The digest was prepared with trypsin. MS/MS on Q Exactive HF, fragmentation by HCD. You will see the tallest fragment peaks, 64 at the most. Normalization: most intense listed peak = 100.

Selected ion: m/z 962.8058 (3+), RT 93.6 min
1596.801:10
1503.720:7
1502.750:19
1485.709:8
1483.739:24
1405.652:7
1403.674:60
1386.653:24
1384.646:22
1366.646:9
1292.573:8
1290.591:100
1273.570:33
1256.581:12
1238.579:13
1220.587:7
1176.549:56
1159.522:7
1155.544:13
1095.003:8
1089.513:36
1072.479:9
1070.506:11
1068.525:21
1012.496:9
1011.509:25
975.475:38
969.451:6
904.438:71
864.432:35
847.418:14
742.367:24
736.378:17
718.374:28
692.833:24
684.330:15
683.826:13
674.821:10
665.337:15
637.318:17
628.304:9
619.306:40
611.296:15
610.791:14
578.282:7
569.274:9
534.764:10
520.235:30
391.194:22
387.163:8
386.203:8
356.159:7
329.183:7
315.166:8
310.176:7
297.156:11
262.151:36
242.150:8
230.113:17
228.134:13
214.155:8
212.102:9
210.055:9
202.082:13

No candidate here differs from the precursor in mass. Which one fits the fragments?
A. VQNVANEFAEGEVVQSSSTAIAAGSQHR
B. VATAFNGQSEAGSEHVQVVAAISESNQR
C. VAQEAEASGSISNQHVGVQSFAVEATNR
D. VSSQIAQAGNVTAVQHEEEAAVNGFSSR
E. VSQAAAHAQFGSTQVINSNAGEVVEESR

It's E: VSQAAAHAQFGSTQVINSNAGEVVEESR. Matches (b and y ions) = 3 for A, 2 for B, 1 for C, 1 for D and 28 for E.

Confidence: 99%
What each peak is:
  202.082 int(NS)
  212.102 int(TQ-H2O)
  228.134 int(QV)
  230.113 int(TQ)
  262.151 y2
  297.156 b3-H2O
  315.166 b3
  329.183 int(TQV)
  386.203 b4
  387.163 int(NSNA)
  391.194 y3
  520.235 y4
  534.764 b11 2+
  569.274 b12-H2O 2+
  578.282 b12 2+
  619.306 y5
  665.337 b7
  683.826 b14-H2O 2+
  684.330 b14-H2O 2+ iso1
  692.833 b14 2+
  718.374 y6
  736.378 b8
  742.367 b15 2+
  847.418 y7
  864.432 b9
  904.438 y8
  975.475 y9
  1011.509 b10
  1068.525 b11
  1072.479 y10-NH3
  1089.513 y10
  1155.544 b12
  1159.522 y11-NH3
  1176.549 y11
  1238.579 b13-H2O
  1273.570 y12-NH3
  1290.591 y12
  1366.646 b14-H2O
  1384.646 b14
  1386.653 y13-NH3
  1403.674 y13
  1483.739 b15
  1485.709 y14-NH3
  1502.750 y14
  1596.801 b16